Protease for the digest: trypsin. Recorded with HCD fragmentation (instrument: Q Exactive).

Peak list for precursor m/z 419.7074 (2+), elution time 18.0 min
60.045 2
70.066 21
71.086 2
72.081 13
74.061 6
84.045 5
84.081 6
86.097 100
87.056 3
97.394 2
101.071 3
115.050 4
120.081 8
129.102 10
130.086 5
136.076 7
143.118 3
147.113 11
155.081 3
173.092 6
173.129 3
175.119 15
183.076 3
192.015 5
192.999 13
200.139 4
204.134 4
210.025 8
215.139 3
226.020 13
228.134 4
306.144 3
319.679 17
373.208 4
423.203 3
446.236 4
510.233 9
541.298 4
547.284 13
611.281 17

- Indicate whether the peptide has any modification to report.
  Modified: yes (oxidation on M6).

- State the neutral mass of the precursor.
  837.400 Da, the result of (m/z minus 1.00728) times 2.

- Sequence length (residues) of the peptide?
  The peptide has 8 residues.

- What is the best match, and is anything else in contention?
  GGITSM[Oxidation]TR
Confidence in the match: highly likely
Could also be: n/a

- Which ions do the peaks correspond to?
  60.05 Imm-S, 74.06 Imm-T, 86.10 Imm-L/I, 87.06 a2, 115.05 b2, 175.12 y1, 200.14 a3, 215.14 internal-IT, 228.13 b3, 306.14 y5^2, 423.20 y3, 446.24 y4-64, 510.23 y4, 547.28 y5-64, 611.28 y5

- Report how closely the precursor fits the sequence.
  Calculated m/z: 419.7080; error: -1.4 ppm.

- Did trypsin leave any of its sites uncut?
  No missed sites.

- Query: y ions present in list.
  y1, y3, y4 and y5.

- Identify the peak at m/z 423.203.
  m/z 423.203: y3, the last 3 residues (MTR), charge 1+.